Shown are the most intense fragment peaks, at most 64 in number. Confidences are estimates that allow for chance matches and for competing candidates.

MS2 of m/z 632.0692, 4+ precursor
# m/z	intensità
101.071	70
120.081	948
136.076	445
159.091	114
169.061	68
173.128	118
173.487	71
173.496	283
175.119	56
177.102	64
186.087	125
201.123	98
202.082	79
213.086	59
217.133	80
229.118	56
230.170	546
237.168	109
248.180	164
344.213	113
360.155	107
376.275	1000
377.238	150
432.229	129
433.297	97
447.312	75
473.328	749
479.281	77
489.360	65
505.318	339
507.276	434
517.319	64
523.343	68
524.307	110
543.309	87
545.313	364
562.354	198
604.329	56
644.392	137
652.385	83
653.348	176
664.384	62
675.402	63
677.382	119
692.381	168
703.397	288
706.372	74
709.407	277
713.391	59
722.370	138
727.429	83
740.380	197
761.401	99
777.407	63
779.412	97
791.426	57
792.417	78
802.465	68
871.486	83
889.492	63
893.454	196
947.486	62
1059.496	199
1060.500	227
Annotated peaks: 376.275 is y1, 120.081 is imm. F, 230.170 is intact tag, 136.076 is imm. Y, 507.276 is b2, 703.397 is b4, 562.354 is y2, 677.382 is y3, 159.091 is imm. W, 344.213 is b1, 360.155 is int(DPF), 871.486 is b6-18, 479.281 is a2, 101.071 is imm. Q, 802.465 is b5, 889.492 is b6, 675.402 is a4, 604.329 is b3
Suggested sequence: [TMT6plex]-NYPVVSIEDPFDQDDWK[TMT6plex]
Confidence in the match: firm, 99%
Close rivals: nothing close
Molecular formula: C110[13C]8H171N23[15N]2O36
Monoisotopic mass: 2524.2528 Da
Share of listed intensity explained: 43%

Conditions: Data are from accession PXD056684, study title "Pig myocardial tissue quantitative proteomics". The origin of the sample is Sus scrofa domesticus. Proteins were digested with trypsin. These are HCD spectra acquired on Orbitrap Fusion.